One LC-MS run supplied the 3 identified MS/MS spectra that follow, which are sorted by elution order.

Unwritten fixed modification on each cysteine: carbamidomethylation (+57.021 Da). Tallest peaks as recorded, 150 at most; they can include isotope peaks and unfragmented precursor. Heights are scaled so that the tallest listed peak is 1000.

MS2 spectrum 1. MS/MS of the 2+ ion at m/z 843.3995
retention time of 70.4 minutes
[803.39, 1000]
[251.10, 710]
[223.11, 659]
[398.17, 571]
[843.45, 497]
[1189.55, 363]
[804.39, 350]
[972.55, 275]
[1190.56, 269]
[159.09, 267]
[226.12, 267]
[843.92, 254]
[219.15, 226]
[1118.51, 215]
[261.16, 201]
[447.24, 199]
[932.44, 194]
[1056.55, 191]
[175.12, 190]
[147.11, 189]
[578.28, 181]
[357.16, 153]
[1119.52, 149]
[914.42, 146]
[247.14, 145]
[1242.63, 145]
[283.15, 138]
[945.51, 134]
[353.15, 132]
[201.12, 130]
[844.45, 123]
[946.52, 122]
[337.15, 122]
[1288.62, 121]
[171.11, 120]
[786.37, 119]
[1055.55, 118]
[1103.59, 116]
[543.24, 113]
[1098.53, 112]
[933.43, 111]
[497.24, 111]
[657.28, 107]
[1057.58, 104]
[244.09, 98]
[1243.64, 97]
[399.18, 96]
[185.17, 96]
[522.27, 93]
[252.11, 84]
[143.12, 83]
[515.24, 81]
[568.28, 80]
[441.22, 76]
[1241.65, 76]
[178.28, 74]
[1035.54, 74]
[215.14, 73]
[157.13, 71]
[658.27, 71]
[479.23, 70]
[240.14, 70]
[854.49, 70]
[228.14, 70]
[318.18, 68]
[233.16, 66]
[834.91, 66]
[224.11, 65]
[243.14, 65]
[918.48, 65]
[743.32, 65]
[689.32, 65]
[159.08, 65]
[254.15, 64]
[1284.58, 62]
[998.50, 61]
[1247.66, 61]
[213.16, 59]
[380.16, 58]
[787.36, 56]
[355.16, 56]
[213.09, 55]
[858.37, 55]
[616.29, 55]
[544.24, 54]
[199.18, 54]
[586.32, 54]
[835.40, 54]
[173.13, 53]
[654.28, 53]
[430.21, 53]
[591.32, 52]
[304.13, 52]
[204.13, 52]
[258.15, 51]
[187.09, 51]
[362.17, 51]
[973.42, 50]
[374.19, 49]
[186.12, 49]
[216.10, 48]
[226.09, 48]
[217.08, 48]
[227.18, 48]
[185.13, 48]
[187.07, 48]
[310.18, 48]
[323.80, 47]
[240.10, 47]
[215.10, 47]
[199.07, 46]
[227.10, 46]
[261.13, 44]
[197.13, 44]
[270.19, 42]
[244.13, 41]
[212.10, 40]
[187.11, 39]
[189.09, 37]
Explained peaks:
int VA-28	143.12
y1	147.11
immonium W	159.09
int VA	171.11
int FV-28	219.15
a2	223.11
a2 13C	224.11
int PQ	226.12
int EP	227.10
y2-17	244.13
int FV	247.14
b2	251.10
b2 13C	252.11
y2	261.16
int FVA	318.18
int EPQ-18	337.15
int EPQ	355.16
int PQM	357.16
b3-18	380.16
b3	398.17
b3 13C	399.18
y3-17	430.21
y3	447.24
b4-18	479.23
b4	497.24
int PQMW	543.24
int PQMW 13C	544.24
b5	568.28
y4	578.28
int PQMWN	657.28
y5-17	689.32
y6-17	786.37
y6	803.39
y6 13C	804.39
y7-18	914.42
y7	932.44
y7 13C	933.43
y8	1118.51
y8 13C	1119.52
y9	1189.55
y9 13C	1190.56
y10	1288.62
Candidates:
1. SYFVAWEPQMWNK, 0.99

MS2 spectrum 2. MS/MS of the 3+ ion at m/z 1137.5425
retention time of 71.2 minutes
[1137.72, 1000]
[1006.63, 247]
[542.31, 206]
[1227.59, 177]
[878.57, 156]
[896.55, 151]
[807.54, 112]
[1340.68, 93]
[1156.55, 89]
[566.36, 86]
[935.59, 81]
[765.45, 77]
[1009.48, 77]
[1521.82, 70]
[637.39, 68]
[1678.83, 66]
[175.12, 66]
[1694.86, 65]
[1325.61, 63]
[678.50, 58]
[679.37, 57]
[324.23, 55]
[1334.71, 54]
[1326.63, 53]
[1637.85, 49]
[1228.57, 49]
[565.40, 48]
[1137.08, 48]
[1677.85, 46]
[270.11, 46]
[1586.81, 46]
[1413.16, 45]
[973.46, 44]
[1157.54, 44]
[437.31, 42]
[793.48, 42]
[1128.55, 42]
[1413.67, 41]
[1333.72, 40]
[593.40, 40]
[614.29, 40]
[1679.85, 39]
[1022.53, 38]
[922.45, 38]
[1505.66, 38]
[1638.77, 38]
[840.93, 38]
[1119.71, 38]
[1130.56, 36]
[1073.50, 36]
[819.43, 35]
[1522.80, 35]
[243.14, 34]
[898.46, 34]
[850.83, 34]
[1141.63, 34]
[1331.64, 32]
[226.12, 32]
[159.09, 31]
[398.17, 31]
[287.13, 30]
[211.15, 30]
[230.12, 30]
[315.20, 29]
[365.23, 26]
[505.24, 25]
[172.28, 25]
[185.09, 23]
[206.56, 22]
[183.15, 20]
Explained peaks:
y1	175.12
int PGA	226.12
int GTQ	287.13
y6	542.31
y7	679.37
y16^2	819.43
y18^2	898.46
y9	922.45
y10	1009.48
y20^2	1022.53
y22^2	1130.56
y11	1156.55
y11 13C	1157.54
y12	1227.59
y25^2	1331.64
y13	1340.68
y26^2	1413.16
y15-18	1522.80
y16	1637.85
y17-17	1677.85
y17	1694.86
Candidates:
1. AVEGTQYECLTDTFTGPSLIAFSNEHPGAAAR, 0.90

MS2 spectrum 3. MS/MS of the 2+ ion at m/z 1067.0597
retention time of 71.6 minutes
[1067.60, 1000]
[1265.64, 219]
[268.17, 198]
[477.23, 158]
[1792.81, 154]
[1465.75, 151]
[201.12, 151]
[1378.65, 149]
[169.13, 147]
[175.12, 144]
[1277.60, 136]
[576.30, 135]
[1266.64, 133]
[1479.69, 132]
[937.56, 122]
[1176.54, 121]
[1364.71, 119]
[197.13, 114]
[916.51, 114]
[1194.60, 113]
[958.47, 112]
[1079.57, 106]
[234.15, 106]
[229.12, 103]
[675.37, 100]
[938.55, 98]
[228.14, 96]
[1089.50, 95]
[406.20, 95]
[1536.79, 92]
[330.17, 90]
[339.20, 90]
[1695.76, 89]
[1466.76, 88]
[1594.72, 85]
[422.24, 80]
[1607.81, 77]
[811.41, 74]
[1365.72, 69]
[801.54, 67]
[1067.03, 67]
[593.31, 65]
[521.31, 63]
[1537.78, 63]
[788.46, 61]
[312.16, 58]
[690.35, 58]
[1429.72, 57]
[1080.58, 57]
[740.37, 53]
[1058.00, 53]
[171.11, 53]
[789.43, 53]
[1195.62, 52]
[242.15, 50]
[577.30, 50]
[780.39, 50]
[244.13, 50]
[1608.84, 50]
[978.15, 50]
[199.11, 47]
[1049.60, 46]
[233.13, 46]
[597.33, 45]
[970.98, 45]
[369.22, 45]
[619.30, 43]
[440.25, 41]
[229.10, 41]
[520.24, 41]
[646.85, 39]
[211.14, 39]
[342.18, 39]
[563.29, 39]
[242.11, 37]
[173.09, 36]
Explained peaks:
a2	201.12
int VAG	228.14
b2	229.12
y2	234.15
int VAA	242.15
int AAT	244.13
int PVA	268.17
b3-18	312.16
b3	330.17
int PVAA	339.20
int TPVA	369.22
y4	406.20
y5	477.23
y6	576.30
y6 13C	577.30
b6	597.33
y7	675.37
y8	788.46
y10	916.51
y11	1079.57
y11 13C	1080.58
y12	1194.60
y13	1265.64
y13 13C	1266.64
y14	1364.71
y14 13C	1365.72
y15	1465.75
y15 13C	1466.76
y16	1536.79
y16 13C	1537.78
y17	1607.81
Candidates:
1. DLTPVAATVADYGAIVVAGDSK, 0.99

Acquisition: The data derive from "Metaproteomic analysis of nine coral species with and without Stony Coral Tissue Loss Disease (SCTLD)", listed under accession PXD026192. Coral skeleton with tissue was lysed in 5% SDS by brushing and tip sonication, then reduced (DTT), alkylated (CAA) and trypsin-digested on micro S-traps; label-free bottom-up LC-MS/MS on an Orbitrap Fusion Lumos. Recorded for this sample: organism: Diploria labyrinthiformis; material: coral nubbin (tissue with skeleton). Proteins were subjected to digestion with trypsin. Spectrometer: Orbitrap Fusion Lumos.